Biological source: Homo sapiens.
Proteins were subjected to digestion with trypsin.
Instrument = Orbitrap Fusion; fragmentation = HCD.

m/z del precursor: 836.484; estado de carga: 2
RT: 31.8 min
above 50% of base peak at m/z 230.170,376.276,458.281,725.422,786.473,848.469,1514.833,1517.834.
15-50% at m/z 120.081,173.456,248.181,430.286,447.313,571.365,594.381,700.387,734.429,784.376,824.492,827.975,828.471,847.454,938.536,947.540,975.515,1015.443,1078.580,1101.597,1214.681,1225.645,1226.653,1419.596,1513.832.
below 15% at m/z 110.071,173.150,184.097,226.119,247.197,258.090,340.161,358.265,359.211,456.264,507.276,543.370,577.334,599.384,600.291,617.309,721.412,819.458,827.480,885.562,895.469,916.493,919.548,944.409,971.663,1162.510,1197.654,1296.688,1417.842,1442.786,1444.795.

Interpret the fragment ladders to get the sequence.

Neutral mass 1670.953 Da (precursor m/z 836.484, 2+).

y series, C-terminal end first, starting from the mass of water plus a proton (19.018):
y1 376.276: +357.258 = K(+229.16)
y2 447.313: +71.037 = A
y3 594.381: +147.068 = F
y4 725.422: +131.041 = M
y5 824.492: +99.070 = V
y6 938.536: +114.044 = N
y7 1101.597: +163.061 = Y
y8 1214.681: +113.084 = L/I
MH+ minus the last y ion: 457.28 = a gap that may be D + L/I, or E + V, after taking off the terminal +229.16 (this step gives no order)

b series, N-terminal end first, starting from the mass of a proton (1.007):
b(n) 458.281: +457.274 = a gap that may be D + L/I, or E + V, or M + P, after taking off the terminal +229.16 (this step gives no order)
b(n) 571.365: +113.084 = L/I
b(n) 734.429: +163.064 = Y
b(n) 848.469: +114.040 = N
b(n) 947.540: +99.071 = V
b(n) 1078.580: +131.040 = M
b(n) 1225.645: +147.065 = F
b(n) 1296.688: +71.043 = A
From the last b ion up to MH+ less water: 357.26 = K(+229.16)

So far the sequence reads (457.274 Da)LYNVMFAK[TMT6plex], with masses in place of the unread parts. L = Leu or Ile.

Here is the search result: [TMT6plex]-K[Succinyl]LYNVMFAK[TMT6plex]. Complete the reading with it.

The gap of 457.274 is [TMT6plex]-K[Succinyl], calculated 457.274.
Total: 1670.947 Da calculated, 1670.953 Da from the precursor.

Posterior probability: 90%
Assignments: 376.276 [y1] | 447.313 [y2] | 594.381 [y3] | 725.422 [y4] | 824.492 [y5] | 938.536 [y6] | 1101.597 [y7] | 1214.681 [y8] | 458.281 [b1] | 571.365 [b2] | 734.429 [b3] | 848.469 [b4] | 947.540 [b5] | 1078.580 [b6] | 1225.645 [b7] | 1296.688 [b8] | 358.265 [y1-H2O] | 1197.654 [y8-NH3] | 430.286 [a1] | 543.370 [a2] | 919.548 [a5] | 827.480 [precursor-H2O 2+] | 827.975 [precursor-NH3 2+] | 120.081 [imm(F)] | 230.170 [cleaved tag] | 828.471 [precursor-NH3 2+ isotope] | 1226.653 [b7 isotope]